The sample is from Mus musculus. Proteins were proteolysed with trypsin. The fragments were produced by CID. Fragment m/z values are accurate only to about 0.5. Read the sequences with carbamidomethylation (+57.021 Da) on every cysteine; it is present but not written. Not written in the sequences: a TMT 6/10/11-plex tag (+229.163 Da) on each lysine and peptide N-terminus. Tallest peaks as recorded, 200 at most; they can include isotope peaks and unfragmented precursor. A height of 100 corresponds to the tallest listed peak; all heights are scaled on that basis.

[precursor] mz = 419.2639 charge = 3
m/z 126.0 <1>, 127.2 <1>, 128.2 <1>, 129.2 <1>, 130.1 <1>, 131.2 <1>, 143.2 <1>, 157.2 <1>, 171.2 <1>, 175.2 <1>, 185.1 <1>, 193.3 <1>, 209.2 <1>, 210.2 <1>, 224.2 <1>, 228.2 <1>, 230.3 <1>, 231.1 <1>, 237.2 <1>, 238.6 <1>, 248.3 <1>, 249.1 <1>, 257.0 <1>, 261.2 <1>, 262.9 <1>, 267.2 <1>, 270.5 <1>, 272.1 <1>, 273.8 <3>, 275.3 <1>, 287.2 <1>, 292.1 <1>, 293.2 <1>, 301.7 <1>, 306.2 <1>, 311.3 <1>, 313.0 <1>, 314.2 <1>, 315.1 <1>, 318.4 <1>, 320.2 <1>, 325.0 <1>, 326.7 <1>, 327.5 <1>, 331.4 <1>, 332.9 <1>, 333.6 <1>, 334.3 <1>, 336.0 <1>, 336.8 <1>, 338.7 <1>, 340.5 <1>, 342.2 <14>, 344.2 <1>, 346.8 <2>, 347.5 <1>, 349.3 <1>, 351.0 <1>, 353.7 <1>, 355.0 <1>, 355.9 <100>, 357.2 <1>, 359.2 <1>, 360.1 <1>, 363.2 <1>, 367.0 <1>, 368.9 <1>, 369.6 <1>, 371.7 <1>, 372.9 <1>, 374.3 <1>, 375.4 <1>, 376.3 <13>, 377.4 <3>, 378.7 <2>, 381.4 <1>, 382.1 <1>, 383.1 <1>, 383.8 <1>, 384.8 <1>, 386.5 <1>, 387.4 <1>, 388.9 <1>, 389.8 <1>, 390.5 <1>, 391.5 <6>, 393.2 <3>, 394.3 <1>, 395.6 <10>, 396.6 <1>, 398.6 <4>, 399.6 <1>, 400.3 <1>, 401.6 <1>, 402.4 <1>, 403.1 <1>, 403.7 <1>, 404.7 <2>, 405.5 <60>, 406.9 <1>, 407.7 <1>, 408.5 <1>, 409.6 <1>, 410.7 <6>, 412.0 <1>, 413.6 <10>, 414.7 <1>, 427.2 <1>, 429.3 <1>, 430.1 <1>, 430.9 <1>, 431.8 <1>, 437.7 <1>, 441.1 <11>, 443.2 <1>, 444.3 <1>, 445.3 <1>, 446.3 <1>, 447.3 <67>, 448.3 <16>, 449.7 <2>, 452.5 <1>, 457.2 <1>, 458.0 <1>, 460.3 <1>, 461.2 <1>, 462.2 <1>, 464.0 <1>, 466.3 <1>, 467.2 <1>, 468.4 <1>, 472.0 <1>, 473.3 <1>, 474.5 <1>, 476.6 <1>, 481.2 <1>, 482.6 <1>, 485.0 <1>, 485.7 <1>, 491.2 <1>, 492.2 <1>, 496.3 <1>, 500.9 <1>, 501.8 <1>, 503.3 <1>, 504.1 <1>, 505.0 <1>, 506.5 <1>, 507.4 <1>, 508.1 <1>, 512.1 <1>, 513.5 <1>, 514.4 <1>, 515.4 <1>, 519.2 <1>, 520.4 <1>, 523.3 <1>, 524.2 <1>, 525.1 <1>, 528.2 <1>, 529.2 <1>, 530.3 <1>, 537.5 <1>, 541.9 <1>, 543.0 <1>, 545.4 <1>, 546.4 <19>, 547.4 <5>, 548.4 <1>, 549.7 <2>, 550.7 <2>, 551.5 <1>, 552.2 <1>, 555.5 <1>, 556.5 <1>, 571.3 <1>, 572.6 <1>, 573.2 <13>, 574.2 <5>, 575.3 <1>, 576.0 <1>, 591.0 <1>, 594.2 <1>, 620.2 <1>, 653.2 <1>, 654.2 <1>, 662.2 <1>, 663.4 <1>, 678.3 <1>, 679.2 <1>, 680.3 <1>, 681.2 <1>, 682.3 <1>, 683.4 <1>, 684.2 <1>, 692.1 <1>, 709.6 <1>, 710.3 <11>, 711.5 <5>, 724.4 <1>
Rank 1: LTEHVAK
Assignment confidence: 0.99
Elemental formula: C51[13C]8H100N12[15N]2O15
Theoretical neutral mass: 1254.7702 Da
Mass error: -0.2 ppm
Explained intensity: 78%
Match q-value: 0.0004
Source protein: Zinc finger FYVE domain-containing protein (Zfyve9, A2A8R0)
Species: Mus musculus
Neutral mass: 1254.770 Da
Assignments: 273.8 -> y_3 2+ | 342.2 -> y_4 2+ | 355.9 -> b_4 2+ | 376.3 -> y_1 | 377.4 -> y_1 iso1 | 405.5 -> b_5 2+ | 413.6 -> precursor-H2O 3+ | 441.1 -> b_6 2+ | 447.3 -> y_2 | 448.3 -> y_2 iso1 | 546.4 -> y_3 | 547.4 -> y_3 iso1 | 573.2 -> b_3 | 574.2 -> b_3 iso1 | 710.3 -> b_4 | 711.5 -> b_4 iso1